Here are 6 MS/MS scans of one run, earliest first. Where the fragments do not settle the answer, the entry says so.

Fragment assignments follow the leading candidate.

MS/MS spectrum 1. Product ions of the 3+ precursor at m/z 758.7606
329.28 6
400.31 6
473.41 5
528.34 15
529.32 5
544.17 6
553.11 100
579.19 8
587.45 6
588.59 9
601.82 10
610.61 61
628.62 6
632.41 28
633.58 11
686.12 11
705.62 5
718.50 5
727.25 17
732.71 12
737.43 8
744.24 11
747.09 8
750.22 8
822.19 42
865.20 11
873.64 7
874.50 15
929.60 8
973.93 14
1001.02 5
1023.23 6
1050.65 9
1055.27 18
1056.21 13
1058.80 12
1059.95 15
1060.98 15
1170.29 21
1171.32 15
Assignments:
y7: 747.09
y8^2: 553.11
y9^2: 610.61
y11^2: 718.50
y14^2: 873.64
y16^2: 973.93
b8: 1055.27
b8^2: 528.34
b9: 1170.29
b15^2: 1001.02
b16^2: 1050.65
b11^2 or b6-17: 822.19
b8 13C: 1056.21
b9 13C: 1171.32
Rank 1: (+229.16)-VAQPTITDN(+0.98)K(+229.16)DGTVTVR (confidence 98%)
Molecular formula: C92[13C]8H170N24[15N]2O33
Species: Homo sapiens
Observed mass: 2273.260 Da

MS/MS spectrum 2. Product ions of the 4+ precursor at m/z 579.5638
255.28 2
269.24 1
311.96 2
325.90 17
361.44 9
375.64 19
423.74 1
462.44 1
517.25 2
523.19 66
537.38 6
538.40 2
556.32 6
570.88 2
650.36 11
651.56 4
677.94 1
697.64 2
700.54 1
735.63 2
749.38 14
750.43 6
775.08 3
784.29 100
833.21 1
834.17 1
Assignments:
y12^2: 735.63
y13^2: 784.29
y13^3: 523.19
b3: 537.38
b4: 650.36
b4^2: 325.90
b5: 749.38
b5^2: 375.64
b3 13C: 538.40
b5 13C: 750.43
Rank 1: (+229.16)-HGLLVPN(+0.98)NTTDQELQHIR (confidence 55%) / (+229.16)-HGLLVPNN(+0.98)TTDQELQHIR (confidence 25%) / another sequence or form (confidence 20%)
Positional isomers that this scan does not fully resolve.
Observed mass: 2314.226 Da

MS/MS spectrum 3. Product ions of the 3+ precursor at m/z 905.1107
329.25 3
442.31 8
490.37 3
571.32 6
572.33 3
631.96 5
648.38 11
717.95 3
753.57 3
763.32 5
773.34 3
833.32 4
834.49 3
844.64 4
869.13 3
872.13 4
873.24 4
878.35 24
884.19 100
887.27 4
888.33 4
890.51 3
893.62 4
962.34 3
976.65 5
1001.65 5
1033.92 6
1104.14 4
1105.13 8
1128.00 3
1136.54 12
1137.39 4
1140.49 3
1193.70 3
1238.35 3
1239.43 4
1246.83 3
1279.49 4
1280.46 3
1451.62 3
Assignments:
y3: 490.37
y5: 648.38
y6: 763.32
y10^2: 631.96
y13^2: 753.57
y19^2: 1136.54
b1: 329.25
b2: 442.31
b5: 773.34
b9: 1279.49
b11: 1451.62
b9 13C: 1280.46
Rank 1: (+229.16)-VIPSFM(+15.99)C(+57.02)QAGDFTNHN(+0.98)GTGGK(+229.16) (confidence 85%) / another sequence or form (confidence 15%)
Molecular formula: C111[13C]8H183N29[15N]2O37S2
Species: Homo sapiens
Observed mass: 2712.310 Da

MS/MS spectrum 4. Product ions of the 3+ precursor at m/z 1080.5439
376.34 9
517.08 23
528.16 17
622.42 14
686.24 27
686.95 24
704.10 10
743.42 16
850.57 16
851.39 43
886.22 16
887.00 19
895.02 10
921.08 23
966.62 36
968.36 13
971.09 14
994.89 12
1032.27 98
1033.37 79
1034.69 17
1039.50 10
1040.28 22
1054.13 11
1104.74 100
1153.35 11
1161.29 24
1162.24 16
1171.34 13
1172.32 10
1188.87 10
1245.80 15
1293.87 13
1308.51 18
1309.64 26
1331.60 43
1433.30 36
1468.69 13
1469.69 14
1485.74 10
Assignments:
y7: 1032.27
y8: 1161.29
y9: 1308.51
y16^2: 1034.69
b10^2: 686.95
b11: 1485.74
b11^2: 743.42
b13^2: 851.39
b14^2: 886.22
b15^2: 966.62
b16^2: 1040.28
b17^2: 1104.74
b18^2: 1153.35
b19^2: 1188.87
b20^2: 1245.80
b21^2: 1309.64
b9^2 or y3: 622.42
y10 or b11-17: 1468.69
y7 13C: 1033.37
y8 13C: 1162.24
Rank 1: (+229.16)-AYHEQ(+0.98)LTVAEITNAC(+57.02)FEPANQM(+15.99)VK(+229.16) (confidence 45%) / (+229.16)-AYHEQLTVAEITN(+0.98)AC(+57.02)FEPANQM(+15.99)VK(+229.16) (confidence 10%) / another sequence or form (confidence 45%)
Positional isomers that this scan does not fully resolve.
Observed mass: 3238.610 Da

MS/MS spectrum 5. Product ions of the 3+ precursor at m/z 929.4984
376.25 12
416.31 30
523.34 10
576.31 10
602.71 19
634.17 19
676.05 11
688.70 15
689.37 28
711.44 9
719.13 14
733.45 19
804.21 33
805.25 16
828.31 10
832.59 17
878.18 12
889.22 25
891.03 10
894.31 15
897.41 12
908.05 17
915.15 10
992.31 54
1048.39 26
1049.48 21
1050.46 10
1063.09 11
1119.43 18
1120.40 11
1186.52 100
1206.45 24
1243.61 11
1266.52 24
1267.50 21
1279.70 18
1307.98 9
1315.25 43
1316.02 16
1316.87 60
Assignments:
y1: 376.25
y2: 733.45
y3: 832.59
y5: 1048.39
y6: 1119.43
y7: 1266.52
y9^2: 719.13
y18^2: 1186.52
y19^2: 1243.61
b2: 416.31
b3: 576.31
b4: 689.37
b5: 804.21
b11^2: 676.05
b12^2: 711.44
b19^2: 1206.45
b7 or y15^2: 992.31
b5 13C: 805.25
y6 13C: 1120.40
y7 13C: 1267.50
Rank 1: (+229.16)-AN(+0.98)C(+57.02)IDSTASAEAVFASEVK(+229.16)K(+229.16) (confidence 98%)
Molecular formula: C112[13C]12H203N26[15N]3O40S
Species: Homo sapiens
Observed mass: 2785.473 Da

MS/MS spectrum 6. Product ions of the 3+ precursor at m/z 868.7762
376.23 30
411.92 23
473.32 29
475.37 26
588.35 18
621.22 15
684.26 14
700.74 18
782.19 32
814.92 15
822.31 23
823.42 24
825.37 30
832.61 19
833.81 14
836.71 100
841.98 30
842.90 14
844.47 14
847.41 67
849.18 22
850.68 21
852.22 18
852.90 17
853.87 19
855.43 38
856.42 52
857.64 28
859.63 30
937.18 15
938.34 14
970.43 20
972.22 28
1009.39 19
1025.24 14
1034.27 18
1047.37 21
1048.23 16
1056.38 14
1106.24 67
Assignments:
y1: 376.23
y2: 473.32
y3: 588.35
y7: 970.43
y10^2: 700.74
b6: 859.63
b17^2: 1009.39
y6-18: 855.43
y6-17: 856.42
b19-18^2: 1106.24
a2: 475.37
Rank 1: (+229.16)-C(+57.02)IAVGESDGSIW(+15.99)NPDGIDPK(+229.16) (confidence 30%) / another sequence or form (confidence 70%)
Observed mass: 2603.307 Da

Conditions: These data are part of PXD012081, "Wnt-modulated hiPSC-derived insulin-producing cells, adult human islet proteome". Organism of origin: Homo sapiens. The study tests whether modulating Wnt signalling (WNT3A, WNT4, WNT5A, WNT5B, WNT5A plus WNT5B, or the tankyrase inhibitor G007-LK) helps hiPSC-derived stage 7 insulin-producing cells mature toward adult human islets. Cells from three hiPSC lines at stages S6, S7 day 7, S7 day 14 and Wnt-modulated S7 cells, together with pooled adult human islets, were compared by TMT 11-plex global proteomics. Each LC-MS run is one basic-pH fraction of a multiplexed pool, so each run holds all conditions. Experimental condition: run type: fraction series; material: hiPSC-derived pancreatic endocrine cells and adult pancreatic islets (mixed in TMT pool); extract: basic pH reversed-phase peptide fraction. Proteolysis: trypsin. These are CID spectra acquired on Orbitrap Fusion. Fragment m/z values are accurate only to about 0.5.